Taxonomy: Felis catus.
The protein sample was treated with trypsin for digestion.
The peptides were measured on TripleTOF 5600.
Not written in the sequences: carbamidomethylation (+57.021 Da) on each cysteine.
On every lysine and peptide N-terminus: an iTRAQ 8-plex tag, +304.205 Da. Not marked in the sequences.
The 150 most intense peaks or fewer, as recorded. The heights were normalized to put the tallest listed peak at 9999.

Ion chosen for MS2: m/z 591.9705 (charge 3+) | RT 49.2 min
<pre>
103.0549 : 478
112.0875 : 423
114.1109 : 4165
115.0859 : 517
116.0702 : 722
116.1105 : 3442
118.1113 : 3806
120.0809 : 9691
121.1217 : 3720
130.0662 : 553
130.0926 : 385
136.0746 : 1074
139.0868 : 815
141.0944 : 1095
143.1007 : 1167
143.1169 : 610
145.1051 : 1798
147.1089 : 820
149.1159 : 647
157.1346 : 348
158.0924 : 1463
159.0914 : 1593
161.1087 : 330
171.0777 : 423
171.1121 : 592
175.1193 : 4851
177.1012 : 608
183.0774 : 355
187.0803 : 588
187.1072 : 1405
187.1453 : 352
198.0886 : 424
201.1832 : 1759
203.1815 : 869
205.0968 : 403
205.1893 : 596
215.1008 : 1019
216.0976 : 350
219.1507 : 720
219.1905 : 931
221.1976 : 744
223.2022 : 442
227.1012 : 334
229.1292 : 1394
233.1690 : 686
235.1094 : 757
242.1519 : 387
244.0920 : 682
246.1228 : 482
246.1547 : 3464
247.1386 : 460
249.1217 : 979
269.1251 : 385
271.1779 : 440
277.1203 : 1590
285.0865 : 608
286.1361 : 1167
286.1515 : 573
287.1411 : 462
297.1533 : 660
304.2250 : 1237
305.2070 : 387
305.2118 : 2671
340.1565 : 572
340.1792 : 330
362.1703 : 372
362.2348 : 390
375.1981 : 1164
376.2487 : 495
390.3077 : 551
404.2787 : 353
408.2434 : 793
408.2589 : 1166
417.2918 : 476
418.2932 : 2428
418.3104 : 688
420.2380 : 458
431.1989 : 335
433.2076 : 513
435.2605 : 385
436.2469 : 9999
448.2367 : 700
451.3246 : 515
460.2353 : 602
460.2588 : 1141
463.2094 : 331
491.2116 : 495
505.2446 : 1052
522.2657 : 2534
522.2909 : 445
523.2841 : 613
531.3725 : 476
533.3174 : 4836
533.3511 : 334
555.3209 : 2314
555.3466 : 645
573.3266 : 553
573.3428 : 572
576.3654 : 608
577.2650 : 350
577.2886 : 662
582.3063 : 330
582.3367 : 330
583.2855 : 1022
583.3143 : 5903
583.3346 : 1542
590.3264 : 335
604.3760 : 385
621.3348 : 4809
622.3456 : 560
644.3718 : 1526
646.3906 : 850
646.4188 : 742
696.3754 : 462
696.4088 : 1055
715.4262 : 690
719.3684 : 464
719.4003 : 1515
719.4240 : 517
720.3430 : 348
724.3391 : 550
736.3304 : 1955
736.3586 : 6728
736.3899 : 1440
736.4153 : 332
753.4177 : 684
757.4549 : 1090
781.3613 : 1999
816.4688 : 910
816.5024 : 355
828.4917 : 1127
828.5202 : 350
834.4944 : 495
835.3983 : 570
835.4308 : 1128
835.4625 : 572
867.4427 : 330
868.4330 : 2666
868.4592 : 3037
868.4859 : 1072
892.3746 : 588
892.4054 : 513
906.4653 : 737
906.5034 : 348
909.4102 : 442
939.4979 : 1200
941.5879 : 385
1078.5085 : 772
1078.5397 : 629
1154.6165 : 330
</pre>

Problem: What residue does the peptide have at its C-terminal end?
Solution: Arginine, R.

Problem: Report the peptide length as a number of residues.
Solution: It contains 13 residues.

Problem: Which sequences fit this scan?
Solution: MFLGDAVDVFEAR, high

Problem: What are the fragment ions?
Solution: 112.0875 -> imm(R-NH3), 114.1109 -> reporter, 116.1105 -> reporter, 118.1113 -> reporter, 121.1217 -> reporter, 143.1169 -> internal LG-CO, 158.0924 -> y1-NH3, 171.1121 -> internal LG, 175.1193 -> y1, 187.1072 -> internal VD-CO, 215.1008 -> internal VD, 229.1292 -> y2-NH3, 244.0920 -> internal GDA, 246.1547 -> y2, 305.2118 -> intact tag, 362.1703 -> internal DVF, 375.1981 -> y3, 408.2589 -> a1, 433.2076 -> internal FLGD, 436.2469 -> b1, 491.2116 -> internal DVFE, 505.2446 -> y4-NH3, 522.2657 -> y4, 555.3209 -> a2, 583.3143 -> b2, 621.3348 -> y5, 696.4088 -> b3, 736.3586 -> y6, 753.4177 -> b4, 835.4308 -> y7, 868.4592 -> b5, 906.4653 -> y8, 939.4979 -> b6, 1078.5085 -> y10

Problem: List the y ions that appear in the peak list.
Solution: y1, y2, y3, y4, y5, y6, y7, y8 and y10.

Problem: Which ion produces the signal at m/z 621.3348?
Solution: m/z 621.3348: y5, the last 5 residues (VFEAR), charge 1+.